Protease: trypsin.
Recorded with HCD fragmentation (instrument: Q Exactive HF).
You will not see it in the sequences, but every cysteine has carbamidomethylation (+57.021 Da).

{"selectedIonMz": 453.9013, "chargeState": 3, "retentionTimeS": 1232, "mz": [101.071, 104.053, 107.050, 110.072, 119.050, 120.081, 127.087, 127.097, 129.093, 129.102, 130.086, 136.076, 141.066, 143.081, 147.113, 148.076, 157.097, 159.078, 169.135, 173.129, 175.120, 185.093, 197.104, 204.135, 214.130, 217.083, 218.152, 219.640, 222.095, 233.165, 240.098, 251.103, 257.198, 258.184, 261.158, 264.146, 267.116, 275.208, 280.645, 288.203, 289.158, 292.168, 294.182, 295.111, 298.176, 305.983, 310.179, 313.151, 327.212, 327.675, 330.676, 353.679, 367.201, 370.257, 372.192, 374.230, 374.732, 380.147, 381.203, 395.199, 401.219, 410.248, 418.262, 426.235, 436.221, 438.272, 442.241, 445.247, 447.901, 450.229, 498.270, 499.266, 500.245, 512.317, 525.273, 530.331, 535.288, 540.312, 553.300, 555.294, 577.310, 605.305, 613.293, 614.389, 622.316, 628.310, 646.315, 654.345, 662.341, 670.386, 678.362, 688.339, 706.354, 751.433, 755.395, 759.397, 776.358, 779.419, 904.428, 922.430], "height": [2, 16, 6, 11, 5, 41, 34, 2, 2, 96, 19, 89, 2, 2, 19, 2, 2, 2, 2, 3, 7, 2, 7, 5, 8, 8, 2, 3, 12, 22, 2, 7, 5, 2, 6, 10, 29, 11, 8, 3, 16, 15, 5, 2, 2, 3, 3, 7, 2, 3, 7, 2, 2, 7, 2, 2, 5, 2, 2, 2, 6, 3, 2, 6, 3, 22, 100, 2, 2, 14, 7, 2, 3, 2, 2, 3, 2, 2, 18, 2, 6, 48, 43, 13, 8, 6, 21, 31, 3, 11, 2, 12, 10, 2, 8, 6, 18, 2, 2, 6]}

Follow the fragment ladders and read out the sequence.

The 3+ precursor ion, m/z 453.9013, has neutral mass 1358.682 Da.

Series: y; read from: C-terminus; start: water plus a proton (19.018):
y1 147.113: +128.095 = K
y2 275.208: +128.095 = K
y3 438.272: +163.064 = Y
y4 553.300: +115.028 = D
y5 654.345: +101.045 = T
y6 755.395: +101.050 = T
The last y ion falls 604.29 short of MH+, which corresponds to a stretch that the mass alone does not identify

The b ions, taken from the N-terminus, build up from a proton (1.007):
b2 214.130: +213.123 = maybe G + R, or N + V; order not shown
b3 327.212: +113.082 = L/I
b4 442.241: +115.029 = D
b5 605.305: +163.064 = Y
b6 706.354: +101.049 = T
b8 922.430: +216.076 = maybe D + T, or E + S; order not shown
From: last b ion; to: whole peptide (MH+ - H2O); difference: 419.25 = a stretch that the mass alone does not identify

What the steps support is [213.123]LDYTTDYKK; they leave the rest open. Any L could be I.

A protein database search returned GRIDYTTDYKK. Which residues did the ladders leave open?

Gap 213.123 -> GR (213.123)
The peptide's calculated mass is 1358.683 Da.

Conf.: 99%
Fragment assignments: 442.241: b4 | 129.102: y1-H2O | 136.076: immonium Y | 605.305: b5 | 654.345: y5 | 438.272: y3 | 130.086: y1-NH3 | 147.113: y1 | 553.300: y4 | 292.168: internal YK | 688.339: b6-H2O | 275.208: y2 | 706.354: b6 | 214.130: b2 | 217.083: internal TD | 755.395: y6 | 197.104: b2-NH3 | 577.310: a5 | 922.430: b8 | 257.198: y2-H2O | 327.675: y5(2+) | 219.640: y3(2+) | 535.288: y4-H2O | 447.901: precursor-H2O(3+) | 327.212: b3 | 678.362: a6 | 380.147: internal DYT | 904.428: b8-H2O | 395.199: b7-H2O(2+) | 258.184: y2-NH3 | 353.679: b6(2+)